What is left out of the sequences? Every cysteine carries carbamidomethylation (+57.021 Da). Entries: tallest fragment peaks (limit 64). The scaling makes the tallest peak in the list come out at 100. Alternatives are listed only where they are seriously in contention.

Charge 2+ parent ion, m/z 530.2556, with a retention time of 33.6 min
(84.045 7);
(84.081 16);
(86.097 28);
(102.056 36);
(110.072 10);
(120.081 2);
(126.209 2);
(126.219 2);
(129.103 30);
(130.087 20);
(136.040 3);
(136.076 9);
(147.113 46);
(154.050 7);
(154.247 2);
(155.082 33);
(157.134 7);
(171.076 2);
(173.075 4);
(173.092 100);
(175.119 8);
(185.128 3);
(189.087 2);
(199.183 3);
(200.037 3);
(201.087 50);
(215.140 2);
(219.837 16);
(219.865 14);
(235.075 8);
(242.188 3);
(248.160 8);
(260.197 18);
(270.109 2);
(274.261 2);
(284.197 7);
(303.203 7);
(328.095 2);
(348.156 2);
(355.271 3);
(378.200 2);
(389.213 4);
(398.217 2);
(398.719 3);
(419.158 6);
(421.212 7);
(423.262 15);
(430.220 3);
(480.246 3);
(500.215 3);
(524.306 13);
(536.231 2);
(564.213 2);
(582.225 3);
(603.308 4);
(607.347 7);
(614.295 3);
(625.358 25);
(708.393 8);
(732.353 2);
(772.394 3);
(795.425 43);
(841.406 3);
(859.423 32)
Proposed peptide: AESM[+15.9949]TTYLK
Estimated probability: 0.99
Modifications: oxidation on M4 | Molecular formula: C45H74N10O17S | Calculated monoisotopic mass: 1058.4954 Da | Bonds covered: 7 of 8 | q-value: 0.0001 | Observed mass: 1058.497 Da
Fragment ions: immonium E-H2O (84.05) | immonium K-NH3 (84.08) | immonium L/I (86.10) | immonium E (102.06) | y1-H2O (129.10) | y1-NH3 (130.09) | immonium Y (136.08) | y1 (147.11) | a2 (173.09) | b2 (201.09) | int(SM[+15.9949]) (235.08) | y2-H2O (242.19) | y2 (260.20) | b3-H2O (270.11) | int(TYL) (378.20) | y7-CH4SO++ (398.22) | y7-H2O++ (421.21) | y3 (423.26) | y7++ (430.22) | y4 (524.31) | y5-H2O (607.35) | y5 (625.36) | y6-CH4SO (708.39) | y6 (772.39) | y7-CH4SO (795.43) | y7-H2O (841.41) | y7 (859.42)

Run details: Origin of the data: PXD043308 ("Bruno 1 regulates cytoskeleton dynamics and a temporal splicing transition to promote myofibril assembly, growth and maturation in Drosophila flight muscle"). The sample comes from Drosophila melanogaster. Experimental condition: material: flight muscle. Peptides were generated by digestion with trypsin. Data were collected with HCD fragmentation on Q Exactive HF.